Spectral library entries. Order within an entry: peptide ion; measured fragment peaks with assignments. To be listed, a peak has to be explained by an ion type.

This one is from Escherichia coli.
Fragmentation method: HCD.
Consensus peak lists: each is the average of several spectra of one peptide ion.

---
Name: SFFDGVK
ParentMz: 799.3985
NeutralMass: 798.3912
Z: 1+
peak_list:
- [72.081, 157, "imm V"]
- [84.081, 186, "imm K-NH3"]
- [120.081, 593, "imm F"]
- [129.102, 438, "y1-H2O"]
- [147.113, 629, "y1"]
- [207.113, 495, "a2"]
- [235.107, 419, "b2"]
- [246.180, 151, "y2"]
- [263.102, 70, "FD internal"]
- [272.125, 47, "DGV internal"]
- [303.202, 999, "y3"]
- [320.124, 311, "FDG internal"]
- [382.174, 76, "b3"]
- [400.218, 47, "y4-H2O"]
- [418.229, 307, "y4"]
- [419.192, 41, "FDGV internal"]
- [479.191, 44, "b4-H2O"]
- [497.201, 68, "b4"]
- [526.228, 49, "a5"]
- [536.212, 140, "b5-H2O"]
- [554.224, 135, "b5"]
- [565.297, 201, "y5"]
Chance of being right: 99%

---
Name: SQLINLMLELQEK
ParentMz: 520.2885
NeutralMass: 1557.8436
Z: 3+
peak_list:
- [129.103, 711, "y1-H2O"]
- [147.114, 276, "y1"]
- [216.100, 489, "b2"]
- [329.184, 416, "b3"]
- [387.191, 247, "y3-NH3"]
- [517.303, 516, "y4"]
- [556.313, 327, "b5"]
- [646.344, 584, "y5"]
- [669.398, 399, "b6"]
- [759.430, 999, "y6"]
Chance of being right: 99%

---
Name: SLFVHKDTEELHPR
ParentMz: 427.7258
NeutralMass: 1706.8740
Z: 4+
peak_list:
- [102.055, 52, "imm E"]
- [110.072, 491, "imm H"]
- [120.081, 390, "imm F"]
- [173.128, 999, "a2"]
- [175.119, 175, "y1"]
- [201.123, 139, "b2"]
- [205.119, 86, "y3++"]
- [237.135, 59, "VH internal"]
- [261.661, 56, "y4++"]
- [266.161, 70, "HK internal"]
- [272.171, 379, "y2"]
- [384.202, 69, "FVH internal"]
- [409.231, 193, "y3"]
- [421.213, 251, "y10+++"]
- [454.235, 77, "y11+++"]
- [503.259, 150, "y12+++"]
- [522.318, 98, "y4"]
- [562.787, 140, "y9++"]
- [631.317, 215, "y10++"]
- [651.356, 94, "y5"]
- [881.447, 53, "y7"]
- [996.473, 140, "y8"]
- [1124.567, 47, "y9"]
Chance of being right: 99%